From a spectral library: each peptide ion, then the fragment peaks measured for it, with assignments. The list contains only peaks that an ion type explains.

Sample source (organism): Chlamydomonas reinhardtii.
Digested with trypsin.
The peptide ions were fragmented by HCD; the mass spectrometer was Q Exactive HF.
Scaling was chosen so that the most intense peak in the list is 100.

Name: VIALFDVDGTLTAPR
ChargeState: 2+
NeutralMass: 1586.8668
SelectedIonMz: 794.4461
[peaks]
1) 120.0810 100 F immonium
2) 158.0920 22 y1-NH3
3) 175.1187 92 y1
4) 185.1650 66 a2
5) 213.1601 84 b2
6) 255.1459 22 y2-NH3
7) 272.1693 20 y2
8) 284.1960 66 b3
9) 715.4062 34 y7
10) 830.4363 29 y8
11) 1044.5327 15 y10
12) 1191.5964 28 y11
$$$$
Estimated confidence: 99%

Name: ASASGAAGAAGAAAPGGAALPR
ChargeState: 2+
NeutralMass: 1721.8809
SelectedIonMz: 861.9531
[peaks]
1) 131.0820 11 a2
2) 155.0811 19 PG internal
3) 158.0923 17 y1-NH3
4) 159.0765 25 b2
5) 175.1187 76 y1
6) 198.0866 18 ASG-H2O internal
7) 200.1025 19 GAA internal
8) 212.1036 30 b3-H2O
9) 216.0984 27 ASG internal
10) 226.1183 20 APG internal
11) 230.1121 12 b3
12) 255.1456 41 y2-NH3
13) 271.1414 14 AAGA internal
14) 272.1723 59 y2
15) 283.1401 38 APGG internal
16) 287.1346 27 ASGA internal
17) 297.1560 13 AAPG internal
18) 311.1718 12 AAAP internal
19) 354.1770 68 PGGAA internal
20) 356.1568 33 b5-H2O
21) 427.1942 26 b6-H2O
22) 439.2672 17 y4-NH3
23) 467.2622 28 PGGAAL internal
24) 738.4263 100 y8
25) 809.4601 26 y9
26) 880.5012 49 y10
27) 951.5359 12 y11
28) 1008.5569 98 y12
29) 1079.5895 84 y13
30) 1150.6324 25 y14
31) 1207.6543 75 y15
32) 1278.6984 45 y16
$$$$
Estimated confidence: 98%